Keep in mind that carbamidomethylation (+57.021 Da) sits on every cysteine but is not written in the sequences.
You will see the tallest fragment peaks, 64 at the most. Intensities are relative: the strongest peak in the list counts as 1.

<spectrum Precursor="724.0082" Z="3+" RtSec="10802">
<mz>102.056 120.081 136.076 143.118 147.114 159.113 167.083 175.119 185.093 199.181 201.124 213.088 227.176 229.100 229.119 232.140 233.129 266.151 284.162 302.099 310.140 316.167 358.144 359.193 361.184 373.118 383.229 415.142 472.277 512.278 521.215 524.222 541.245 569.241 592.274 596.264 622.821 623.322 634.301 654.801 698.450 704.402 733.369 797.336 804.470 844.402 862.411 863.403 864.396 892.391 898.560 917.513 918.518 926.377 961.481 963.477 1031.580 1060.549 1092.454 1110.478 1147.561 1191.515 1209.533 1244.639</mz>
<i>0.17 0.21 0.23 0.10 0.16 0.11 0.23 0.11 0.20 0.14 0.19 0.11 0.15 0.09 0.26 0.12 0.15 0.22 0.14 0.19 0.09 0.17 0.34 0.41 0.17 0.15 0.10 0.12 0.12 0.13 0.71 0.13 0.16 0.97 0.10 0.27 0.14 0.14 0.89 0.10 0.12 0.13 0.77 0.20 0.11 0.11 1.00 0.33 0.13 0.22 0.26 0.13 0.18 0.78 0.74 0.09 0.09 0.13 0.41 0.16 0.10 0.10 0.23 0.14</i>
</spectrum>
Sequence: CPDPVPMEPSVVEVICERG
How sure: 99%
Formula: C91H148N24O31S3
Calculated monoisotopic mass: 2168.9904 Da
Intensity explained: 66%
Bond coverage: 12 of 18
Organism: Homo sapiens
Peak annotations:
imm. E	102.056
PS-H2O internal	167.083
PS internal	185.093
VE-CO internal	201.124
PD internal	213.088
PM internal	229.100
VE internal	229.119
y2	232.140
PSV-H2O internal	266.151
PSV internal	284.162
PDP internal	310.140
PME internal	358.144
y3	361.184
b3	373.118
PSVV internal	383.229
y4	521.215
a5	541.245
b5	569.241
y11^2	622.821
y11^2 isotope	623.322
y5	634.301
y6	733.369
b7	797.336
y7-H2O	844.402
y7	862.411
b8	926.377
y8	961.481
y9	1060.549
b10-H2O	1092.454
b11-H2O	1191.515
b11	1209.533
y11	1244.639

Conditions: Organism(s): Homo sapiens. Sample details: material: colorectal tissue, microdissected cells (FFPE); clinical group: adenoma. Fragmentation used: HCD.